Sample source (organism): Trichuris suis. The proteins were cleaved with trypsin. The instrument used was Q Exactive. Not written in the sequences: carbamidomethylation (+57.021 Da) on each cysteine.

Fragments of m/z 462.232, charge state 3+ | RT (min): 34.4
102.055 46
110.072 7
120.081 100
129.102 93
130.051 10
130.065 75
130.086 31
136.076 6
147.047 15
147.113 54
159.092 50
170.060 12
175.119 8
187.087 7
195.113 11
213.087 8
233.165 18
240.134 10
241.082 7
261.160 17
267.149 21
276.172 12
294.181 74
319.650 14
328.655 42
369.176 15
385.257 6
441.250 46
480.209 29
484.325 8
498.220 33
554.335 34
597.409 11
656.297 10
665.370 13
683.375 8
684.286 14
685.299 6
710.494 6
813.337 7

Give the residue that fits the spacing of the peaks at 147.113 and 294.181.
Spacing 147.068 -> phenylalanine (F), residue mass 147.068.

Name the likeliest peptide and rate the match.
EEKEWELFFK
Probability correct: 0.99

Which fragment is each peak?
120.081 (immonium F); 129.102 (y1-H2O); 294.181 (y2); 147.113 (y1); 159.092 (immonium W); 441.250 (y3); 102.055 (a1); 554.335 (y4); 498.220 (b4-H2O); 130.086 (y1-NH3); 233.165 (int. LF-CO); 261.160 (int. LF); 369.176 (b3-H2O); 665.370 (y5-H2O); 276.172 (y2-H2O); 683.375 (y5); 813.337 (b6-H2O); 241.082 (b2-H2O)

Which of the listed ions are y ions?
y1, y2, y3, y4 and y5.

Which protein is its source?
Globin domain-containing protein (M513_08748, A0A085N7E6), residues 123 to 132.

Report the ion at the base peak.
Ion: immonium F. m/z: 120.081. Corresponds to the immonium ion of phenylalanine.